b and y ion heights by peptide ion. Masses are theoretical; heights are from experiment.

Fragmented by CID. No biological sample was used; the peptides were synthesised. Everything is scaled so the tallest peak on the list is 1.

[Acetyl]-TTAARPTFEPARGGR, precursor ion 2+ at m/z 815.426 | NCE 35
289.162 = 0.080 (y3)
316.150 = 0.070 (b3)
387.187 = 0.050 (b4)
445.263 = 0.020 (y4)
516.300 = 0.020 (y5)
543.289 = 0.260 (b5)
544.286 = 0.070 (y10++)
593.299 = 0.020 (b11++)
613.353 = 0.500 (y6)
622.336 = 0.020 (y11++)
640.341 = 0.020 (b6)
657.855 = 0.110 (y12++)
671.349 = 0.220 (b12++)
693.373 = 0.040 (y13++)
699.860 = 0.050 (b13++)
728.371 = 0.560 (b14++)
741.389 = 0.050 (b7)
742.395 = 0.050 (y7)
743.897 = 0.030 (y14++)
888.457 = 0.080 (b8)
889.464 = 0.040 (y8)
990.512 = 0.040 (y9)
1017.500 = 1.000 (b9)
1087.564 = 0.140 (y10)
1185.590 = 0.050 (b11)
1341.691 = 0.040 (b12)
1385.740 = 0.010 (y13)
1455.734 = 0.050 (b14)

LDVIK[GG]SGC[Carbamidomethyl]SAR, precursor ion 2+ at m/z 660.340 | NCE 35
229.118 = 0.040 (b2)
246.156 = 0.020 (y2)
275.624 = 0.020 (y5++)
328.187 = 0.270 (b3)
333.188 = 0.070 (y3)
342.208 = 0.020 (b5++)
414.235 = 0.040 (b7++)
440.209 = 0.140 (y7++)
441.271 = 0.100 (b4)
493.219 = 0.090 (y4)
494.250 = 0.010 (b8++)
496.751 = 0.380 (y8++)
537.766 = 0.050 (b9++)
546.285 = 0.500 (y9++)
550.240 = 0.370 (y5)
573.285 = 0.200 (b10++)
603.798 = 0.370 (y10++)
637.272 = 1.000 (y6)
683.409 = 0.340 (b5)
770.441 = 0.140 (b6)
827.462 = 0.050 (b7)
879.410 = 0.710 (y7)
987.493 = 0.060 (b8)
992.494 = 0.150 (y8)
1074.525 = 0.020 (b9)
1091.563 = 0.030 (y9)
1145.562 = 0.070 (b10)

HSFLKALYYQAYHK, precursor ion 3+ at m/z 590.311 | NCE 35
225.098 = 0.061 (b2)
243.129 = 0.041 (b4++)
284.172 = 0.061 (y2)
342.695 = 0.020 (b6++)
372.167 = 0.061 (b3)
399.237 = 0.082 (b7++)
405.201 = 0.041 (y6++)
447.235 = 0.061 (y3)
480.769 = 0.082 (b8++)
485.251 = 0.122 (b4)
486.732 = 0.082 (y7++)
518.272 = 0.143 (y4)
543.274 = 0.082 (y8++)
562.300 = 0.326 (b9++)
578.793 = 1.000 (y9++)
613.346 = 0.082 (b5)
626.330 = 0.082 (b10++)
642.840 = 0.041 (y10++)
646.331 = 0.122 (y5)
661.848 = 0.082 (b11++)
684.383 = 0.082 (b6)
699.382 = 0.102 (y11++)
743.380 = 0.082 (b12++)
772.917 = 0.326 (y12++)
797.467 = 0.122 (b7)
809.394 = 0.224 (y6)
811.909 = 0.428 (b13++)
816.433 = 0.408 (y13++)
960.530 = 0.061 (b8)
972.457 = 0.143 (y7)
1085.542 = 0.020 (y8)
1156.579 = 0.020 (y9)

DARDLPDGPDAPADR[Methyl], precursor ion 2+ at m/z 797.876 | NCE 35
343.172 = 0.040 (b3)
458.199 = 0.130 (b4)
469.222 = 0.020 (b9++)
472.251 = 0.050 (y4)
512.738 = 0.010 (y10++)
526.736 = 0.030 (b10++)
543.289 = 0.770 (y5)
571.283 = 0.060 (b5)
658.315 = 0.030 (y6)
668.336 = 0.160 (b6)
704.844 = 0.040 (y13++)
740.363 = 0.920 (y14++)
755.368 = 0.020 (y7)
783.363 = 1.000 (b7)
812.390 = 0.840 (y8)
840.385 = 0.020 (b8)
927.417 = 0.020 (y9)
937.437 = 0.080 (b9)
1024.469 = 0.110 (y10)
1052.464 = 0.650 (b10)
1123.501 = 0.060 (b11)
1137.553 = 0.150 (y11)
1252.580 = 0.020 (y12)
1291.591 = 0.040 (b13)
1406.618 = 0.180 (b14)

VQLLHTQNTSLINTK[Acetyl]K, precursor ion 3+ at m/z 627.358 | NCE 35
228.134 = 0.120 (b2)
317.218 = 0.030 (y2)
323.200 = 0.050 (y5++)
341.218 = 0.050 (b3)
379.742 = 0.080 (y6++)
410.737 = 0.040 (b7++)
418.266 = 0.100 (y3)
423.258 = 0.060 (y7++)
454.302 = 0.030 (b4)
467.759 = 0.080 (b8++)
473.782 = 0.040 (y8++)
518.283 = 0.330 (b9++)
530.803 = 0.060 (y9++)
532.309 = 0.530 (y4)
561.799 = 0.360 (b10++)
591.361 = 0.050 (b5)
594.833 = 0.020 (y10++)
618.341 = 0.220 (b11++)
645.393 = 0.860 (y5)
674.883 = 0.230 (b12++)
692.409 = 0.020 (b6)
713.886 = 0.050 (y12++)
731.904 = 0.030 (b13++)
758.477 = 0.440 (y6)
770.428 = 0.100 (y13++)
782.428 = 0.040 (b14++)
820.468 = 0.060 (b7)
826.970 = 1.000 (y14++)
845.509 = 0.430 (y7)
867.481 = 0.090 (b15++)
890.999 = 0.070 (y15++)
934.510 = 0.040 (b8)
946.557 = 0.060 (y8)
1035.558 = 0.020 (b9)
1060.600 = 0.020 (y9)
1122.590 = 0.050 (b10)
1235.674 = 0.020 (b11)

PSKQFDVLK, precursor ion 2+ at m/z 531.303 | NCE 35
185.092 = 0.130 (b2)
260.197 = 0.240 (y2)
294.661 = 0.050 (b5++)
311.184 = 0.020 (y5++)
313.187 = 0.260 (b3)
352.174 = 0.020 (b6++)
359.265 = 0.800 (y3)
375.213 = 0.030 (y6++)
401.708 = 0.060 (b7++)
439.261 = 0.870 (y7++)
441.246 = 0.310 (b4)
458.250 = 0.090 (b8++)
474.292 = 0.400 (y4)
482.777 = 0.850 (y8++)
588.314 = 0.150 (b5)
621.361 = 0.550 (y5)
703.341 = 0.770 (b6)
749.419 = 1.000 (y6)
802.409 = 0.310 (b7)
877.514 = 0.470 (y7)
915.493 = 0.600 (b8)
964.546 = 0.340 (y8)

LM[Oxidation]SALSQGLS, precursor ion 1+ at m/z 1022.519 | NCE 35
419.196 = 0.030 (b4)
491.246 = 0.040 (y5)
532.280 = 0.070 (b5)
604.330 = 0.040 (y6)
619.312 = 0.030 (b6)
675.367 = 0.020 (y7)
747.371 = 0.160 (b7)
762.399 = 0.070 (y8)
804.392 = 0.170 (b8)
909.435 = 0.020 (y9)
917.476 = 1.000 (b9)

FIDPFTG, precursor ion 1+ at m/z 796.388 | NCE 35
324.155 = 0.030 (y3)
376.187 = 0.030 (b3)
421.208 = 0.920 (y4)
473.239 = 0.030 (b4)
536.235 = 0.460 (y5)
620.308 = 0.300 (b5)
721.356 = 1.000 (b6)

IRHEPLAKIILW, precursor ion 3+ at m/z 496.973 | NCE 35
205.097 = 0.190 (y1)
268.651 = 0.060 (b4++)
270.192 = 0.030 (b2)
317.177 = 0.100 (b5++)
318.181 = 0.100 (y2)
373.719 = 0.120 (b6++)
407.251 = 0.060 (b3)
409.238 = 0.060 (b7++)
428.786 = 0.080 (y7++)
431.265 = 0.020 (y3)
473.285 = 0.030 (b8++)
477.313 = 0.180 (y8++)
529.827 = 0.080 (b9++)
536.294 = 0.190 (b4)
586.369 = 0.280 (b10++)
633.347 = 0.020 (b5)
642.911 = 1.000 (b11++)
672.444 = 0.030 (y5)
743.481 = 0.090 (y6)
746.431 = 0.020 (b6)
817.468 = 0.060 (b7)
856.565 = 0.010 (y7)
953.618 = 0.030 (y8)

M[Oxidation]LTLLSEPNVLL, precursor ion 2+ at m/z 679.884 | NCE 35
245.186 = 0.200 (y2)
261.127 = 0.050 (b2)
344.254 = 0.025 (y3)
362.174 = 0.025 (b3)
458.297 = 0.025 (y4)
475.258 = 0.075 (b4)
555.350 = 0.850 (y5)
588.343 = 0.775 (b5)
684.393 = 0.025 (y6)
771.425 = 0.875 (y7)
804.417 = 0.700 (b7)
884.509 = 0.125 (y8)
901.470 = 0.025 (b8)
997.593 = 0.125 (y9)
1015.513 = 0.100 (b9)
1098.641 = 0.125 (y10)
1114.581 = 1.000 (b10)
1227.665 = 0.075 (b11)

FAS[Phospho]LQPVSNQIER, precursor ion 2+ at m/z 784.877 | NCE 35
304.162 = 0.020 (y2)
373.693 = 0.040 (y6++)
386.111 = 0.010 (b3)
417.246 = 0.030 (y3)
471.754 = 0.060 (y8++)
535.783 = 0.010 (y9++)
545.304 = 0.030 (y4)
592.325 = 0.010 (y10++)
627.254 = 0.430 (b5)
659.347 = 0.060 (y5)
675.824 = 0.020 (y11++)
746.379 = 0.190 (y6)
823.375 = 0.020 (b7)
845.448 = 0.010 (y7)
942.500 = 1.000 (y8)
1070.559 = 0.170 (y9)
1152.509 = 0.010 (b10)
1183.643 = 0.010 (y10)
1394.635 = 0.010 (b12)

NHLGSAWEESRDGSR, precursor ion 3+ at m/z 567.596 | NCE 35
252.109 = 0.200 (b2)
319.172 = 0.110 (y3)
339.170 = 0.080 (y6++)
365.193 = 0.140 (b3)
403.691 = 0.040 (y7++)
422.215 = 0.010 (b4)
434.199 = 0.010 (y4)
556.244 = 0.730 (b10++)
561.252 = 0.060 (y9++)
596.771 = 0.040 (y10++)
634.294 = 0.010 (b11++)
640.287 = 0.070 (y11++)
668.797 = 1.000 (y12++)
691.808 = 0.090 (b12++)
725.339 = 0.810 (y13++)
895.406 = 0.010 (b8)
1024.448 = 0.020 (b9)

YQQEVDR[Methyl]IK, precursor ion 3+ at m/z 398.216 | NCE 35
130.602 = 0.010 (y2++)
147.113 = 0.100 (y1)
215.660 = 0.110 (y3++)
273.174 = 0.030 (y4++)
292.129 = 0.360 (b2)
322.708 = 0.290 (y5++)
387.229 = 1.000 (y6++)
420.188 = 0.030 (b3)
430.314 = 0.040 (y3)
451.259 = 0.950 (y7++)
467.225 = 0.030 (b7++)
515.288 = 0.590 (y8++)
523.767 = 0.040 (b8++)
545.341 = 0.070 (y4)
549.230 = 0.080 (b4)
644.409 = 0.030 (y5)
763.326 = 0.020 (b6)
773.452 = 0.010 (y6)